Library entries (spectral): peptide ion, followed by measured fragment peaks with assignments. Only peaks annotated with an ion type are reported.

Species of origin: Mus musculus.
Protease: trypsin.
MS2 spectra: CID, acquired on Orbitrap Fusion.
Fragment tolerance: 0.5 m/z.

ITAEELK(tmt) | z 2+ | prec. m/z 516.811
Mz 215.38 Int 10 b2
Mz 268.33 Int 10 b3-H2O
Mz 376.42 Int 100 y1
Mz 377.42 Int 18 y1 iso1
Mz 387.34 Int 5 a4
Mz 397.36 Int 4 b4-H2O
Mz 410.05 Int 20 y5++
Mz 415.35 Int 19 b4
Mz 416.39 Int 3 b4 iso1
Mz 460.54 Int 14 y6++
Mz 472.44 Int 4 y2-NH3
Mz 489.45 Int 65 y2
Mz 490.59 Int 13 y2 iso1
Mz 508.08 Int 40 prec-H2O++
Mz 526.31 Int 11 b5-H2O
Mz 527.47 Int 3 b5-H2O iso1
Mz 544.36 Int 30 b5
Mz 545.38 Int 6 b5 iso1
Mz 618.43 Int 40 y3
Mz 619.45 Int 11 y3 iso1
Mz 657.38 Int 34 b6
Mz 658.44 Int 12 b6 iso1
Mz 747.44 Int 16 y4
Mz 748.45 Int 6 y4 iso1
Mz 818.47 Int 33 y5
Mz 819.56 Int 10 y5 iso1
How sure: 99%

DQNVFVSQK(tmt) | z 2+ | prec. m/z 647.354
Mz 358.26 Int 21 b3
Mz 376.42 Int 89 y1
Mz 377.43 Int 18 y1 iso1
Mz 457.42 Int 64 b4
Mz 458.47 Int 17 b4 iso1
Mz 504.41 Int 31 y2
Mz 525.88 Int 20 y7++
Mz 587.32 Int 18 b5-NH3
Mz 591.42 Int 93 y3
Mz 592.48 Int 32 y3 iso1
Mz 604.27 Int 41 b5
Mz 690.38 Int 56 y4
Mz 691.43 Int 18 y4 iso1
Mz 703.62 Int 67 b6
Mz 772.45 Int 37 b7-H2O
Mz 790.54 Int 19 b7
Mz 837.48 Int 100 y5
Mz 838.51 Int 28 y5 iso1
Mz 918.45 Int 21 b8
How sure: 99%

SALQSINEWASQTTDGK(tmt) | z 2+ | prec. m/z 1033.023
Mz 376.46 Int 10 y1
Mz 433.43 Int 50 y2
Mz 434.56 Int 11 y2 iso1
Mz 548.33 Int 22 y3
Mz 582.51 Int 12 b6-H2O
Mz 649.41 Int 32 y4
Mz 650.44 Int 10 y4 iso1
Mz 750.42 Int 70 y5
Mz 751.47 Int 26 y5 iso1
Mz 826.37 Int 14 b8-NH3
Mz 843.48 Int 27 b8
Mz 844.51 Int 13 b8 iso1
Mz 878.51 Int 22 y6
Mz 879.47 Int 12 y6 iso1
Mz 947.41 Int 9 y7-H2O
Mz 954.45 Int 36 y15++
Mz 965.38 Int 100 y7
Mz 966.41 Int 59 y7 iso1
Mz 1011.42 Int 12 b9-H2O
Mz 1012.45 Int 33 b9-NH3
Mz 1013.60 Int 10 b9-NH3 iso1
Mz 1024.09 Int 23 prec-H2O++
Mz 1036.41 Int 46 y8
Mz 1037.38 Int 31 y8 iso1
Mz 1083.46 Int 21 b10-NH3
Mz 1100.43 Int 27 b10
Mz 1101.45 Int 23 b10 iso1
Mz 1187.39 Int 10 b11
Mz 1222.42 Int 54 y9
Mz 1223.43 Int 46 y9 iso1
Mz 1298.50 Int 13 b12-NH3
Mz 1351.50 Int 21 y10
Mz 1352.50 Int 19 y10 iso1
Mz 1465.53 Int 56 y11
Mz 1466.53 Int 55 y11 iso1
Mz 1665.60 Int 15 y13
Mz 1666.55 Int 19 y13 iso1
How sure: 99%

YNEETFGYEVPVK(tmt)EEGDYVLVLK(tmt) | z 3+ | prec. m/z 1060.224
Mz 376.41 Int 9 y1
Mz 489.49 Int 13 y2
Mz 490.44 Int 3 y2 iso1
Mz 588.55 Int 12 y3
Mz 589.67 Int 3 y3 iso1
Mz 701.56 Int 23 y4
Mz 702.73 Int 9 y4 iso1
Mz 767.47 Int 3 b6-NH3
Mz 784.31 Int 3 b6
Mz 800.58 Int 7 y5
Mz 801.70 Int 3 y5 iso1
Mz 876.40 Int 10 y11++
Mz 963.60 Int 6 y6
Mz 964.72 Int 2 y6 iso1
Mz 974.42 Int 100 y13++
Mz 1079.37 Int 6 y15-H2O++
Mz 1088.56 Int 32 y15++
Mz 1170.15 Int 17 y16++
Mz 1198.49 Int 53 y17++
Mz 1240.01 Int 26 b19++
Mz 1271.74 Int 14 y18++
Mz 1296.44 Int 10 b20++
Mz 1345.78 Int 16 b21++
Mz 1394.03 Int 10 y10 or b22-NH3++
Mz 1402.38 Int 14 b22++
How sure: 99%

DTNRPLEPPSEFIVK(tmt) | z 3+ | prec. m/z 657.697
Mz 376.47 Int 41 y1
Mz 377.46 Int 7 y1 iso1
Mz 475.43 Int 58 y2
Mz 476.53 Int 12 y2 iso1
Mz 573.80 Int 74 y8++
Mz 588.47 Int 13 y3
Mz 589.46 Int 6 y3 iso1
Mz 619.24 Int 10 b11++
Mz 637.87 Int 2 y9++
Mz 692.76 Int 39 b12++
Mz 735.57 Int 6 y4
Mz 749.34 Int 100 b13++
Mz 798.85 Int 55 b14++
How sure: 99%